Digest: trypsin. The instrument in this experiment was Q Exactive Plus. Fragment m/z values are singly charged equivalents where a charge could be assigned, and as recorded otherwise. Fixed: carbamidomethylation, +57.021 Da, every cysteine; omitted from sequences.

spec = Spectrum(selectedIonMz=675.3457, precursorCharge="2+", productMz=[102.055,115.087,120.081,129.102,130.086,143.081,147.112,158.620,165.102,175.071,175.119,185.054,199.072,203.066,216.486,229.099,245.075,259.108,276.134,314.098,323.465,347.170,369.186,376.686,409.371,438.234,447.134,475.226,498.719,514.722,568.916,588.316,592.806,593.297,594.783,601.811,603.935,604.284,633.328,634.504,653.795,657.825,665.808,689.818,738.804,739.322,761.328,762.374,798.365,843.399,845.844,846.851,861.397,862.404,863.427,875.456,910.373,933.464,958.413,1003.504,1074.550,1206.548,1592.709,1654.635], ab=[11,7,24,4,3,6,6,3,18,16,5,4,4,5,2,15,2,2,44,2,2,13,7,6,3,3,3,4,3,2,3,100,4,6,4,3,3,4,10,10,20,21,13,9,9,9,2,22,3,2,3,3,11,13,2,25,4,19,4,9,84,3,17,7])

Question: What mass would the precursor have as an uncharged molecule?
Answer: That works out to 1348.677 Da: (m/z − 1.00728) × 2.

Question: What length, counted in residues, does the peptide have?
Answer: It contains 11 residues.

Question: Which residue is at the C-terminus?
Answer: Arginine [R].

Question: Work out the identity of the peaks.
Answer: y1 +R = 175.12, y5 = 633.33, y6 +E = 762.37, y7 +L = 875.46, y7++ = 438.23, y8 +Q = 1003.50, y9 +A = 1074.55, y10++ +Q = 601.81, b2 +FQ = 276.13, b3 +A = 347.17, b4 +Q = 475.23, b5 +L = 588.32, y10-H2O++ = 592.81, y10-NH3++ = 593.30, b2-NH3 = 259.11, immonium E = 102.06, immonium F = 120.08

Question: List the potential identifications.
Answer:
- FQAQLESEKNR 99%

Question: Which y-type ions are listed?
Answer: y1, y5, y6, y7, y8, y9 and y10.

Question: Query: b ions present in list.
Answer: b2, b3, b4 and b5.

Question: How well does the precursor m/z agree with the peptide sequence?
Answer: Referenced to the computed m/z of 675.3440, the error is +2.5 ppm.